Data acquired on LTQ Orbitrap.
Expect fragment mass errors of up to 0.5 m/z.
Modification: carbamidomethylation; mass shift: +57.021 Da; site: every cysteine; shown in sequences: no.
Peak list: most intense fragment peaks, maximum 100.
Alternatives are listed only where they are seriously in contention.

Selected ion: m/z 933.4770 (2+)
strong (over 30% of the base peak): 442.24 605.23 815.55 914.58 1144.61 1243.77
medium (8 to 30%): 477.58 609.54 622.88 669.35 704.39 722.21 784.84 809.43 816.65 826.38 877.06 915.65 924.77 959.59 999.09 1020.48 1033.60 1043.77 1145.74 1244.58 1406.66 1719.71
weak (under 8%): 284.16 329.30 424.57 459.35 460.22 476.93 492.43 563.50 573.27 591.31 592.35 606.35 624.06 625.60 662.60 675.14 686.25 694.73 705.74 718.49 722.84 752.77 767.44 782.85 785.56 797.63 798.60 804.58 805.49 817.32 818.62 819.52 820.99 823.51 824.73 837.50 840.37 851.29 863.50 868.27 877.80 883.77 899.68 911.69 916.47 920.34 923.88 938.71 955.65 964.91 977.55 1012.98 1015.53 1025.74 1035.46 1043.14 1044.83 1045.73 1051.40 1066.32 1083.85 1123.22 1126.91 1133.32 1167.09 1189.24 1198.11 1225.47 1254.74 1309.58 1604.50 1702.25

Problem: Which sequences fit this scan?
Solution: (ac)-ATSGTYVTEVPLKGSADK (0.99)

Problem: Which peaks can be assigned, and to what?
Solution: 815.55 y8, 1144.61 y11, 605.23 y6, 914.58 y9, 442.24 b5-H2O, 1243.77 y12, 1145.74 y11 isotope, 704.39 b7-H2O, 915.65 y9 isotope, 1406.66 y13, 826.38 y16++, 877.06 y17++, 816.65 y8 isotope, 722.21 b7, 924.77 p-H2O++, 1043.77 y10, 1033.60 b10-H2O, 1719.71 b17, 1244.58 y12 isotope, 606.35 y6 isotope, 823.51 b8, 1044.83 y10 isotope, 805.49 b8-H2O, 718.49 y7, 1051.40 b10, 284.16 b3-H2O

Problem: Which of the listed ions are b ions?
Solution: b7, b8, b10 and b17.